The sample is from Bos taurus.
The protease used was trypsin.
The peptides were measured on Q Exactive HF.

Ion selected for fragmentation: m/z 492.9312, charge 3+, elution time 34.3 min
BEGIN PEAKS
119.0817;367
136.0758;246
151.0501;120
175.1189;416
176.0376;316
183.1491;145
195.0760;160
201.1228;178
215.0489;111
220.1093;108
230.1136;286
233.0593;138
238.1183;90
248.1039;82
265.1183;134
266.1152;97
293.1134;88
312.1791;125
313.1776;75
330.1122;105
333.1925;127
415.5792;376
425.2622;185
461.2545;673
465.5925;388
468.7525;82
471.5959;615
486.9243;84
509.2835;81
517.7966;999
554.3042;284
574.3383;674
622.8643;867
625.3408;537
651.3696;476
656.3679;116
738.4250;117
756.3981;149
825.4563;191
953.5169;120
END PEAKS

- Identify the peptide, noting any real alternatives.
  [Formyl]-M[Oxidation]GPLINRPHLER (90%)

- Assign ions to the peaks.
  m/z 175.1189: y1
m/z 176.0376: b1
m/z 215.0489: b2-H2O
m/z 233.0593: b2
m/z 266.1152: b3-CH4SO
m/z 330.1122: b3
m/z 415.5792: y10^3+
m/z 461.2545: y7^2+
m/z 471.5959: prec-CH4SO^3+
m/z 486.9243: prec-H2O^3+
m/z 509.2835: y8-NH3^2+
m/z 517.7966: y8^2+
m/z 554.3042: y4
m/z 574.3383: y9^2+
m/z 622.8643: y10^2+